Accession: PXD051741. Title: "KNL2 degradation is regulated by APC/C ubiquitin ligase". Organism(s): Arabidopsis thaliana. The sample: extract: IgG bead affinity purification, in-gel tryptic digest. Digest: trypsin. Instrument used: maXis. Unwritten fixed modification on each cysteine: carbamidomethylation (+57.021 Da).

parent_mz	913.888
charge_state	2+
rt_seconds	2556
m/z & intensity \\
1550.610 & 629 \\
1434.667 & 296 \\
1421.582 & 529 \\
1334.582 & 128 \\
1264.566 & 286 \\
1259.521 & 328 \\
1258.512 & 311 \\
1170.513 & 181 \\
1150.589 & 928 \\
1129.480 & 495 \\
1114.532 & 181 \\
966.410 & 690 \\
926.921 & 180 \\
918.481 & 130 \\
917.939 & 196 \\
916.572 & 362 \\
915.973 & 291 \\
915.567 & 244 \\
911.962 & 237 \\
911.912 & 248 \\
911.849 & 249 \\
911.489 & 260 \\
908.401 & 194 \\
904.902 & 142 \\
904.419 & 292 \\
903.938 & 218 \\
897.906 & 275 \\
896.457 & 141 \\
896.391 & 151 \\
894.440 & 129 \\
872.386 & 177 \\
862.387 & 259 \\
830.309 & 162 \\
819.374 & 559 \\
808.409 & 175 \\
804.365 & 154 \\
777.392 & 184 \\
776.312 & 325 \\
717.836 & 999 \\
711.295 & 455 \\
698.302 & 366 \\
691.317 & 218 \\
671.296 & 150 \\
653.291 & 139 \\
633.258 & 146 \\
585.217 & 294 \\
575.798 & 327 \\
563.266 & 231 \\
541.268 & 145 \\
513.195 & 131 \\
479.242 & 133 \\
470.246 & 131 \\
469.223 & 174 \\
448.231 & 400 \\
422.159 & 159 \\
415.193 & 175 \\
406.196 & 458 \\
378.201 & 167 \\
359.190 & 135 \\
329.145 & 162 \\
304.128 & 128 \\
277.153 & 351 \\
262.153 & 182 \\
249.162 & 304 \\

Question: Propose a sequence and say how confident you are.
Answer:
1. YIEYEYM(ox)QQDWSR | near certain, 99%

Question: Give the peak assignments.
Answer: 249.16 is a2, 262.15 is y2, 277.15 is b2, 378.20 is a3, 406.20 is b3, 422.16 is internal EYE, 448.23 is y3, 563.27 is y4, 585.22 is internal EYEY, 691.32 is y5, 698.30 is b5, 711.30 is y10^2, 819.37 is y6, 966.41 is y7, 1129.48 is y8, 1258.51 is y9, 1259.52 is y9+i, 1421.58 is y10, 1550.61 is y11

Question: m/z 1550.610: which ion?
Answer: You are looking at y11 at m/z 1550.610, which corresponds to the last 11 residues (EYEYMQQDWSR), charge 1+.